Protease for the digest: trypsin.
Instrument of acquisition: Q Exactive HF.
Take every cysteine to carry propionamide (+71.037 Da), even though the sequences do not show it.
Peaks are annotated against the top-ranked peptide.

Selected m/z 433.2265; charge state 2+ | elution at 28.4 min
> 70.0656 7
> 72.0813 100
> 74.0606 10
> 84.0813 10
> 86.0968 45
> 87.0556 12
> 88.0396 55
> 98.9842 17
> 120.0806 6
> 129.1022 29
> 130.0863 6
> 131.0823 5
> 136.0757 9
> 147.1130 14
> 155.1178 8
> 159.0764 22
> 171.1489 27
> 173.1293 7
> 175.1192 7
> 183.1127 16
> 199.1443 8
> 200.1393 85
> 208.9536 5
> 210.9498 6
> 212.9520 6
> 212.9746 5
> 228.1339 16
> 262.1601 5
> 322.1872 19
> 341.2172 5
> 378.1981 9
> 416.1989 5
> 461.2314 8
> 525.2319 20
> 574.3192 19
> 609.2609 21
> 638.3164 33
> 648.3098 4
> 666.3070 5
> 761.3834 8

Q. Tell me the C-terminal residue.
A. It is lysine (K).

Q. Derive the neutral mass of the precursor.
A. A neutral mass of 864.438 Da follows from (m/z − 1.00728) × 2.

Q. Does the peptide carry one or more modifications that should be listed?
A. Reportable modification: yes; oxidation on M4.

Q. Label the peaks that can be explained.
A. y1 +K 147.1130, y4 +GSS 378.1981, y5 +M(ox) 525.2319, y6 +L 638.3164, b2 +NL 228.1339, b3 +L 341.2172, y1-H2O 129.1022, y1-NH3 130.0863, y5-CH4SO 461.2314, y6-CH4SO 574.3192, a1 87.0556, a2 200.1393, K-NH3 immonium 84.0813, L/I immonium 86.0968

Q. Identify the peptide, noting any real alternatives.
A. NLLM(ox)GSSK
Match confidence: 98%
Runners-up: -

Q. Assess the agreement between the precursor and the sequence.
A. Calculated m/z: 433.2260; error: +1.1 ppm.

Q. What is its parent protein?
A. Catechol O-methyltransferase (COMT, A7MBI7), residues 49 to 56.

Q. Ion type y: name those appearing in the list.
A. y1, y4, y5 and y6.